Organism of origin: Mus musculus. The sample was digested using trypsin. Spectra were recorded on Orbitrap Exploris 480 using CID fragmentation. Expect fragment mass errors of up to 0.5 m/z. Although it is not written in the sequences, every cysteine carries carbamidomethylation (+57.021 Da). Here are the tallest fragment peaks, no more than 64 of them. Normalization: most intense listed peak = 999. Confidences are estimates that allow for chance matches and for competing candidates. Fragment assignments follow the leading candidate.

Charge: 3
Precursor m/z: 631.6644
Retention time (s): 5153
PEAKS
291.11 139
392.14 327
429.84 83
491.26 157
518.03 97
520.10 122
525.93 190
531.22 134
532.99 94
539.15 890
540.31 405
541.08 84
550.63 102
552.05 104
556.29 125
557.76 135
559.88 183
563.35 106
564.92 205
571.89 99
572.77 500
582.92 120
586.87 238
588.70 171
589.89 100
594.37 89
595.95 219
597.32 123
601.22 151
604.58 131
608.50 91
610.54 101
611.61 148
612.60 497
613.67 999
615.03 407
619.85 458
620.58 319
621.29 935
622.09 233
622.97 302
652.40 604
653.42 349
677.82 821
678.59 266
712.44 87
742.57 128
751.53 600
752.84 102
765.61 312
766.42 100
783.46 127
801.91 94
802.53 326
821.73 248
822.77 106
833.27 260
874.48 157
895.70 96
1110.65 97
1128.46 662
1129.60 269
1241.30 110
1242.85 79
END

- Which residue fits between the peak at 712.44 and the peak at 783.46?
  Gap: 71.02 | Match: alanine (A) | Residue mass: 71.04

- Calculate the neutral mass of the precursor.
  Multiplying (m/z − 1.00728) by 3 gives a neutral mass of 1891.971 Da.

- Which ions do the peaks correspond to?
  291.11  y3 +GSK
392.14  y4 +T
539.15  y5 +F
652.40  y6 +L
765.61  y7 +L
1110.65  y10 +TDE
597.32  b5
712.44  b6 +D
783.46  b7 +A
1128.46  b10 +TDE
564.92  b10²⁺
621.29  b11²⁺ +L
677.82  b12²⁺ +L
751.53  b13²⁺ +F
801.91  b14²⁺ +T
491.26  b9-H2O²⁺
612.60  b11-H2O²⁺
742.57  b13-H2O²⁺
540.31  y5 M+1
766.42  y7 M+1
1129.60  b10 M+1

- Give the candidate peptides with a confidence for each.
  PILCLDATDELLFTGSK (prob. 0.99)

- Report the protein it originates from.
  Kinesin-like protein KIF21B (Kif21b, Q9QXL1), residues 1312 to 1328.